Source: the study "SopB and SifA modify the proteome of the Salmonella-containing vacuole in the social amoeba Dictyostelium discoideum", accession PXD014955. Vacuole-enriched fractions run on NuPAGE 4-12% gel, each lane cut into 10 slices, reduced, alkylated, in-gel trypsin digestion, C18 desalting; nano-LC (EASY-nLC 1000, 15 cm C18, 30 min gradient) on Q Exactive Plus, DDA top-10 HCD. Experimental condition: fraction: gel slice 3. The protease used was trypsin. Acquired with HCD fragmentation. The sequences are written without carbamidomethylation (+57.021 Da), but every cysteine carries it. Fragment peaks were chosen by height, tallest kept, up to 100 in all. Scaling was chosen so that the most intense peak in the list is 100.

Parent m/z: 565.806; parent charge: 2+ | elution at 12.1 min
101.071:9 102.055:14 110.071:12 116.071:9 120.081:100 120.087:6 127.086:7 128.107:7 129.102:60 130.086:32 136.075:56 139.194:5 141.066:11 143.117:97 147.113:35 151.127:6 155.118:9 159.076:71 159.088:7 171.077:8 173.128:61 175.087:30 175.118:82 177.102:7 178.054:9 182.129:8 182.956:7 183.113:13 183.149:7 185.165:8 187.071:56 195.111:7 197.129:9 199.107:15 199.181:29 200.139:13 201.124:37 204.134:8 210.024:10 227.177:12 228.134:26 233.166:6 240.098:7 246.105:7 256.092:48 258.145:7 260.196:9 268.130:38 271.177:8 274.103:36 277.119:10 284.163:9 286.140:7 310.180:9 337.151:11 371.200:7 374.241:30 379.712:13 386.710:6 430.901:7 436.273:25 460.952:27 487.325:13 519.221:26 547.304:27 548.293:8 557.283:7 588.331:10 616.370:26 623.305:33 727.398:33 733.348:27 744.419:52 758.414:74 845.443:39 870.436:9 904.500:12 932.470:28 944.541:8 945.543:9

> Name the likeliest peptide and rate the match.
DASIQELNIK, near certain

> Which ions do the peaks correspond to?
101.071: immonium Q
102.055: immonium E
129.102: y1-H2O
130.086: y1-NH3
147.113: y1
159.076: a2
187.071: b2
246.105: a3
256.092: b3-H2O
260.196: y2
274.103: b3
374.241: y3
487.325: y4
616.370: y5
727.398: y6-NH3
744.419: y6
944.541: y8
945.543: y8 iso1

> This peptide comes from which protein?
C2 NT-type domain-containing protein (DDB_G0275505, Q86IC6, Dictyostelium discoideum), residues 416 to 425.

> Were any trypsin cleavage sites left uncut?
There are none.